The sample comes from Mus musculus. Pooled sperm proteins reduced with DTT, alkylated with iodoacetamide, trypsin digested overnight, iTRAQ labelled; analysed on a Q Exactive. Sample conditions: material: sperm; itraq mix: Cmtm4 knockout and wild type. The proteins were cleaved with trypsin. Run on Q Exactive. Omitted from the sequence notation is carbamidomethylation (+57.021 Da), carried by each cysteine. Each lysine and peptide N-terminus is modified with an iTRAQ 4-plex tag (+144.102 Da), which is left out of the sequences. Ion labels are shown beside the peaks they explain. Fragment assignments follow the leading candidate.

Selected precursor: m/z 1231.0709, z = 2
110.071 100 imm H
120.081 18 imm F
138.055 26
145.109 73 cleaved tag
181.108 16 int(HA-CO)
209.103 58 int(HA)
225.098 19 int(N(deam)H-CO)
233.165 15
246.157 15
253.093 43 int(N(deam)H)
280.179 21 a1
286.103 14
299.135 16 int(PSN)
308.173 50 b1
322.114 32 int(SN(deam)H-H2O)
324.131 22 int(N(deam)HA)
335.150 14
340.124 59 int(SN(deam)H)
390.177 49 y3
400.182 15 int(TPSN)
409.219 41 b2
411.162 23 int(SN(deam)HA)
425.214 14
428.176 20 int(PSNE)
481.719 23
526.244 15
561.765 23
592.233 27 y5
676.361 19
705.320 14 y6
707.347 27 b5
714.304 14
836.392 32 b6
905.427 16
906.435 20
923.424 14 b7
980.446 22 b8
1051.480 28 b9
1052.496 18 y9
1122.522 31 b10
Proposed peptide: YTPSNESGAAASESLFISN(deam)HAY [secure, 98%]
PTMs: deamidation on N19
Elemental formula: C105[13C]3H157N26[15N]O39
Calculated mass: 2460.1203 Da
Precursor mass error: +2.8 ppm
Cleavages seen: 12 of 21
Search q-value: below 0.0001
Protein: Fructose-bisphosphate aldolase (Aldoart2, A6ZI47)
Location: 343-364
Neutral mass: 2460.127 Da